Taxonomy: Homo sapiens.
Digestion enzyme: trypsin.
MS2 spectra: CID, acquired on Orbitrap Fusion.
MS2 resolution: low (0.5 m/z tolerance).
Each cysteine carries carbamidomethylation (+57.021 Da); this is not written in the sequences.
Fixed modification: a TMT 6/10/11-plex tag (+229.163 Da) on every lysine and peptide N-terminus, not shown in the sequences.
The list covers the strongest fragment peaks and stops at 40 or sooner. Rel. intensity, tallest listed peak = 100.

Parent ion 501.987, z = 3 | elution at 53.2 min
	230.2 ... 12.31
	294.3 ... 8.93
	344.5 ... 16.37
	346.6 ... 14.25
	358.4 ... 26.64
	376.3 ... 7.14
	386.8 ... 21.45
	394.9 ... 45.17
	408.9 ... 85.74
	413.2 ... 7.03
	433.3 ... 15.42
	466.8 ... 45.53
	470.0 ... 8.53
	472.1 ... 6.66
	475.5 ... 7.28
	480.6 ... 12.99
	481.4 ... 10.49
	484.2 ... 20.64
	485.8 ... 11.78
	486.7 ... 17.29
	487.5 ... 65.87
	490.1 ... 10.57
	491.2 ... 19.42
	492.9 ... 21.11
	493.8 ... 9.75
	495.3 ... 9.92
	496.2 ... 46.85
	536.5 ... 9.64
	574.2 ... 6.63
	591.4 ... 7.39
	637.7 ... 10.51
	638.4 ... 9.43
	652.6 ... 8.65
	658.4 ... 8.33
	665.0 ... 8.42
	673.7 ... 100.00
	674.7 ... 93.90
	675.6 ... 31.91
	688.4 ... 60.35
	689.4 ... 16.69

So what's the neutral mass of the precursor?
Using (m/z − 1.00728) × 3, the mass is 1502.939 Da.

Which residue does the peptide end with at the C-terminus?
It is lysine (K).

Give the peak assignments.
294.3  b_1(2+)
358.4  b_2(2+) or y_1-18
376.3  y_1
408.9  b_3(2+)
433.3  y_2
496.2  parent-18(3+)
536.5  b_6(2+)
574.2  y_4-17
591.4  y_4
688.4  y_5
689.4  y_5 iso1

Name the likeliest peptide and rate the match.
KQTPSAGK, confident

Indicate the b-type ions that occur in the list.
b1, b3 and b6.

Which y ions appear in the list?
y1, y2, y4 and y5.

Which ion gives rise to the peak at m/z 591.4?
m/z 591.4 is due to y_4, that is, the last 4 residues (SAGK), charge 1+.